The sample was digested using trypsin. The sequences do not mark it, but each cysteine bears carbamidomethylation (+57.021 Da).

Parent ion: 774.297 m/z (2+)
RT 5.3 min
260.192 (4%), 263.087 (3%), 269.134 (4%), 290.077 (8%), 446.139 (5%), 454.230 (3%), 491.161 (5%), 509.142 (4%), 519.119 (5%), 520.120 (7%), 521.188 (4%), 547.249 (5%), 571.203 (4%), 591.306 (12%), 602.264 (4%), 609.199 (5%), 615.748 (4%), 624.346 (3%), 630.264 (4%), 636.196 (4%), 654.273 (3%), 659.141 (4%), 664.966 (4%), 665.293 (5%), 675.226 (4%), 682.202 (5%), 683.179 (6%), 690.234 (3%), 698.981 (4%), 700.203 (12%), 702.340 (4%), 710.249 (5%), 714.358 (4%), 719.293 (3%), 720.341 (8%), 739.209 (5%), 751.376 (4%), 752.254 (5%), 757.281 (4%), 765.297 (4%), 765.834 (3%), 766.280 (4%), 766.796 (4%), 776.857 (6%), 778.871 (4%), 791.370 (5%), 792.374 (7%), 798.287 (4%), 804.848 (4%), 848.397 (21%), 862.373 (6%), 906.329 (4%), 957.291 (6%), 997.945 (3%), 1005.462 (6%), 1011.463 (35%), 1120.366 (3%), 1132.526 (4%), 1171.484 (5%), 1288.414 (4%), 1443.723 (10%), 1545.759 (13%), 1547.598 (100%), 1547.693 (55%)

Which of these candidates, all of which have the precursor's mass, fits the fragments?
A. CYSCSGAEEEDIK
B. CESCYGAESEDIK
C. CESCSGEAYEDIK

Chosen: B (CESCYGAESEDIK). How many b and y ions match? 2 for A, 11 for B and 5 for C.

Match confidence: 99%
Annotation: y2 260.192 | b2 290.077 | y5 591.306 | b5-H2O 682.202 | b5 700.203 | y6-H2O 702.340 | y6 720.341 | b6-H2O 739.209 | parent-H2O^2 765.297 | y7 791.370 | y8 848.397 | b8 957.291 | y9 1011.463 | y10 1171.484 | b11 1288.414 | parent 1547.598